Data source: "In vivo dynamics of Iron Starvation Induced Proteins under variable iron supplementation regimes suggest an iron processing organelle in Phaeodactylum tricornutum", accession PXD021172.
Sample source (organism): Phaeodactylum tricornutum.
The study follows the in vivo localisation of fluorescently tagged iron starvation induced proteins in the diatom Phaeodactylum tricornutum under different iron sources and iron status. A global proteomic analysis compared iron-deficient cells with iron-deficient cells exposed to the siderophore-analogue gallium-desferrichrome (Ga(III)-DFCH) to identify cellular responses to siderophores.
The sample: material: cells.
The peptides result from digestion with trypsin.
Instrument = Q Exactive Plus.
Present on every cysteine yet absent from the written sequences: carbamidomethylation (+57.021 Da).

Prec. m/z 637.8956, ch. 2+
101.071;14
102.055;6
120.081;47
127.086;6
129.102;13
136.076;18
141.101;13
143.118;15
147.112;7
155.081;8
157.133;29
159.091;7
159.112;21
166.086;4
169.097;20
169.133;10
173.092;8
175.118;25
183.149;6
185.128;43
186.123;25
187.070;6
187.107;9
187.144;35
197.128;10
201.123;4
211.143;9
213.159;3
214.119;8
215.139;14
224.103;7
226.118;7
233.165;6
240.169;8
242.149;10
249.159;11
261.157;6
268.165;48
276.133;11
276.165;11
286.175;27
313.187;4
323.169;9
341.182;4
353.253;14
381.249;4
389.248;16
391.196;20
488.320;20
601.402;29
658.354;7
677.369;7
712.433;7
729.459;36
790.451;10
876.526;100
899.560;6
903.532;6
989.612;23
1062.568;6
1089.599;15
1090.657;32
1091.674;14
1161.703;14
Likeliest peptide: IATIFQLVLTR
P(correct): 0.99
Mods: none
Chemical formula: C60H103N15O15
Precursor error: +0.7 ppm
Bonds covered: 10 of 10
From protein: Importin N-terminal domain-containing protein (PHATRDRAFT_21667, B7G3I0)
Location: 768-778
Taxon: Phaeodactylum tricornutum
Measured neutral mass: 1273.777 Da
Stretches of unproven order: none
Peaks accounted for: [(175.12, "y1"), (276.17, "y2"), (389.25, "y3"), (488.32, "y4"), (601.40, "y5"), (729.46, "y6"), (876.53, "y7"), (989.61, "y8"), (1090.66, "y9"), (1161.70, "y10"), (185.13, "b2"), (286.18, "b3"), (712.43, "y6-NH3"), (268.17, "b3-H2O"), (381.25, "b4-H2O"), (157.13, "a2"), (155.08, "int(AT-H2O)"), (173.09, "int(AT)"), (187.14, "int(TI-CO)"), (197.13, "int(TI-H2O)"), (213.16, "int(LV)"), (215.14, "int(TI)"), (233.17, "int(IF-CO)"), (242.15, "int(QL)"), (261.16, "int(IF)"), (276.13, "int(FQ)"), (101.07, "immonium Q"), (120.08, "immonium F")]